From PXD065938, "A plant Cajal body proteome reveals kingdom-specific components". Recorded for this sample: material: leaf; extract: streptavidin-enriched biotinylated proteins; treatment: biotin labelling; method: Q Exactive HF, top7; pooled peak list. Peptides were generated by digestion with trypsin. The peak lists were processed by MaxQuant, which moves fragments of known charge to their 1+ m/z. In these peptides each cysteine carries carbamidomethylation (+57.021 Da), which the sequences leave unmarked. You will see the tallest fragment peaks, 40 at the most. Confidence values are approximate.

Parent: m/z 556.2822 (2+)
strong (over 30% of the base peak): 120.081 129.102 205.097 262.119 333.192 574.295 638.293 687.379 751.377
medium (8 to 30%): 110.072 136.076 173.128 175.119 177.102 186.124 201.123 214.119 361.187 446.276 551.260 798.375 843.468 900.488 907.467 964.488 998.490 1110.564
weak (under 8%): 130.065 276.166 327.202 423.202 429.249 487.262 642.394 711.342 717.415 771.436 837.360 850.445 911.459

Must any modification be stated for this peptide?
Yes, oxidation on M8.

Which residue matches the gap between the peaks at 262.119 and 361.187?
The spacing of 99.068 matches valine (V), whose residue mass is 99.068.

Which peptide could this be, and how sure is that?
FGGVLSQM(ox)TR (99%)

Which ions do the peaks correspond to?
120.081  immonium F
173.128  internal LS-CO
175.119  y1+
177.102  a2+
201.123  internal LS
205.097  b2+
214.119  internal GGV
262.119  b3+
276.166  y2+
327.202  internal GGVL
333.192  a4+
361.187  b4+
423.202  y3+
487.262  y4-CH4SO+
551.260  y4+
574.295  y5-CH4SO+
638.293  y5+
687.379  y6-CH4SO+
751.377  y6+
843.468  y8-CH4SO+
850.445  y7+
900.488  y9-CH4SO+
907.467  y8+
964.488  y9+

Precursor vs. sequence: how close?
Calculation gives m/z 556.2819, hence an error of +0.6 ppm.